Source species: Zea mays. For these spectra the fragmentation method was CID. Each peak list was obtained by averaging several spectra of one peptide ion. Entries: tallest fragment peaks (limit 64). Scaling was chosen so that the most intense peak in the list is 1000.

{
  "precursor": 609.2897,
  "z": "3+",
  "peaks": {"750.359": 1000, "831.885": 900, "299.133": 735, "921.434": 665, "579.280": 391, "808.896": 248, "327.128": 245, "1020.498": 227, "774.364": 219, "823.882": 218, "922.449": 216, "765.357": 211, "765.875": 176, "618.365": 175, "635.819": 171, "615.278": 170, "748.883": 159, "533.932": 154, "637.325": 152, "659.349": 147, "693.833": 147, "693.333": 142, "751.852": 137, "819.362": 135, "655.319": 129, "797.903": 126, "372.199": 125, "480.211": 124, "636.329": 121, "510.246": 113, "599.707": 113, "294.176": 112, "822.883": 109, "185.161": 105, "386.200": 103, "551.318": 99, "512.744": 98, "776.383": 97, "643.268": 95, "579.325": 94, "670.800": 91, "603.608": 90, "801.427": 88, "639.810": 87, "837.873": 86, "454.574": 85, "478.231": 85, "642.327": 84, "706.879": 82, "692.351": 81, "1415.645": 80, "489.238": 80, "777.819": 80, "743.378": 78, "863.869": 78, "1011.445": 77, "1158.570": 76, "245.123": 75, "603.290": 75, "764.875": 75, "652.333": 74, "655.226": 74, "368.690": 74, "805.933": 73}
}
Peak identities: 294.176 is y2 | 774.364 is y6 | 921.434 is y7 | 1020.498 is y8 | 579.280 is y9++ | 635.819 is y10++ | 693.333 is y11++ | 750.359 is y12++ | 831.885 is y13++ | 327.128 is b2 | 822.883 is y13-H2O++ | 299.133 is a2 | 603.608 is p-NH3+++ | 480.211 is int. NDLH | 636.329 is y10++ 13C | 693.833 is y11++ 13C | 922.449 is y7 13C
Best match: YYNDLHVFDLDHFK (high, 99%)
Elemental formula: C87H116N20O24
Calculated mass: 1824.8471 Da
Explained intensity: 52%
Backbone bonds with an ion: 9 of 13